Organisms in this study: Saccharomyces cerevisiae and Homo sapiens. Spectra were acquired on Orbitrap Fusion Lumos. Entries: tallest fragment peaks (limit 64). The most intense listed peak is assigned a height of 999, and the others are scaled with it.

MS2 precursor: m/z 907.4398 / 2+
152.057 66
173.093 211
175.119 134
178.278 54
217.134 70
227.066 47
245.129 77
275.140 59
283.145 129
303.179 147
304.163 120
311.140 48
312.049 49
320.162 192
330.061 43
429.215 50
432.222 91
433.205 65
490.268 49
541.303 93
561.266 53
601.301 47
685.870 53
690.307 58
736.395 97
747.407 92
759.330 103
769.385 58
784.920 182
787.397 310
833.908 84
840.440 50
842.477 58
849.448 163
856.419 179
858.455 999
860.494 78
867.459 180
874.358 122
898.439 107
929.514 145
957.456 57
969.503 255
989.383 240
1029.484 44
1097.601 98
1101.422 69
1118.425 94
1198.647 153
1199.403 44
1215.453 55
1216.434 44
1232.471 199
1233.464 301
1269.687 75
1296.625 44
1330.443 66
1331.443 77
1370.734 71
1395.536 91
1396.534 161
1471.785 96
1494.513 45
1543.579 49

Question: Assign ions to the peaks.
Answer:
175.119,y1 +R
304.163,y2 +E
433.205,y3 +E
787.397,y6 +PKE
1296.625,y10
833.908,y14^2+
245.129,b2 +FP
747.407,b7
860.494,b8 +I
769.385,y6-H2O
856.419,y7-H3PO4
969.503,y8-H3PO4
1097.601,y9-H3PO4
1198.647,y10-H3PO4
1269.687,y11-H3PO4
1370.734,y12-H3PO4
685.870,y12-H3PO4^2+
1471.785,y13-H3PO4
736.395,y13-H3PO4^2+
784.920,y14-H3PO4^2+
429.215,b4-H2O
601.301,b6-H2O
842.477,b8-H2O
929.514,b9-H3PO4
217.134,a2
858.455,p-H3PO4^2+
898.439,p-H2O^2+
173.093,int TA

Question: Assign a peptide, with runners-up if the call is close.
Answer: FPTTATKIS[+79.9663]PKEEER - very high, 99%

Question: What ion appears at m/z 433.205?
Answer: You are looking at y3 at m/z 433.205, which corresponds to the last 3 residues (EER), charge 1+.

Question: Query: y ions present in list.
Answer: y1, y2, y3, y6, y10 and y14.

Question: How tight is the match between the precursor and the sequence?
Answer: Calc. m/z 907.4402, error -0.5 ppm.